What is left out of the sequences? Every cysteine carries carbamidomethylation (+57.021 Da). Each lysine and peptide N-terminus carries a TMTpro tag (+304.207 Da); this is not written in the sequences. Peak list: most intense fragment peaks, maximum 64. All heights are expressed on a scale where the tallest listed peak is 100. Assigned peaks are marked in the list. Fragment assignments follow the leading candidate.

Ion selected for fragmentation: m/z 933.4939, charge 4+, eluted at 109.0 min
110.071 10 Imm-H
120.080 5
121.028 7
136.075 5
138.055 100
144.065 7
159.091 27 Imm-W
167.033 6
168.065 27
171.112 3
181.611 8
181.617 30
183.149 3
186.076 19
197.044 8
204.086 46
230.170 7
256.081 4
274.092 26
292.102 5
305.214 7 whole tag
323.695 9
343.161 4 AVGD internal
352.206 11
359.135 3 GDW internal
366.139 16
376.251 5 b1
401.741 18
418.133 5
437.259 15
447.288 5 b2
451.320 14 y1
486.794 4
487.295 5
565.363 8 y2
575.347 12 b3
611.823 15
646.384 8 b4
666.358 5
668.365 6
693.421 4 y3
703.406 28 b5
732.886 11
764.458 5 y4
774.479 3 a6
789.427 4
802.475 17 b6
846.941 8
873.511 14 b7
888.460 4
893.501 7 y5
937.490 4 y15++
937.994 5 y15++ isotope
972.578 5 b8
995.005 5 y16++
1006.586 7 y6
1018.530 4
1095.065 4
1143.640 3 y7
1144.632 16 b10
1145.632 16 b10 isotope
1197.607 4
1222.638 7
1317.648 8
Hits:
* AAQAGVAVGDWVLSIDGEN[+0.9840]AGSLTHIEAQNK | high, 85%
Modifications: deamidation on N19 | Formula: C150[13C]14H262N40[15N]4O54 | Theoretical neutral mass: 3729.9459 Da | Error: +0.2 ppm | Matched intensity: 34% | Bonds covered: 18 of 30 | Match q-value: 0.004 | Protein: PDZ and LIM domain protein 7 (PDLIM7, Q9NR12)

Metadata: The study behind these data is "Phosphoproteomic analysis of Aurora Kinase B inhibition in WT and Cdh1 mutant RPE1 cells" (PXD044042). Sample organism: Homo sapiens. Experimental condition: strain: RPE1; material: cells; tmt mix: wild type and Cdh1 mutant, barasertib and untreated. enzyme=trypsin. Data were collected with HCD fragmentation on Orbitrap Eclipse.